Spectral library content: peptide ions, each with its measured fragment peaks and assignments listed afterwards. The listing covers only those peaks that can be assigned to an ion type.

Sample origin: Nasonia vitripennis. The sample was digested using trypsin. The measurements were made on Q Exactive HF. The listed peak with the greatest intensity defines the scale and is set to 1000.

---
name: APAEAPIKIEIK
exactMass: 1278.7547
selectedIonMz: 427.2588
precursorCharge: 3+
msms:
  102.055: 28  # imm. E
  129.102: 1000  # y1-H2O
  130.086: 282  # y1-NH3
  141.102: 784  # a2
  147.112: 493  # y1
  169.097: 612  # b2
  173.091: 199  # AE-CO internal
  183.148: 71  # PI-CO internal
  201.086: 452  # AE internal
  211.143: 27  # PI internal
  215.138: 22  # IE-CO internal
  242.185: 76  # y2-H2O
  243.133: 86  # IE internal
  260.196: 652  # y2
  272.122: 114  # AEA internal
  298.139: 250  # PAE internal
  307.199: 25  # y5-NH3^2+
  315.711: 41  # y5^2+
  339.237: 80  # PIK internal
  369.177: 384  # b4
  371.227: 99  # y3-H2O
  389.236: 100  # y3
  403.579: 923  # y11^3+
  420.781: 353  # y7^2+
  440.208: 30  # b5
  456.299: 392  # y8^2+
  466.226: 182  # PAEAP internal
  484.311: 44  # y4-H2O
  502.322: 273  # y4
  511.814: 42  # y9-H2O^2+
  512.308: 35  # y9-NH3^2+
  520.819: 105  # y9^2+
  556.338: 607  # y10^2+
  579.310: 181  # PAEAPI internal
  604.865: 214  # y11^2+
  630.417: 259  # y5
  694.445: 112  # PIKIEI internal
  743.492: 115  # y6
  840.555: 417  # y7
  911.583: 164  # y8
  1040.630: 91  # y9
  1111.665: 45  # y10
Estimated confidence: firm, 99%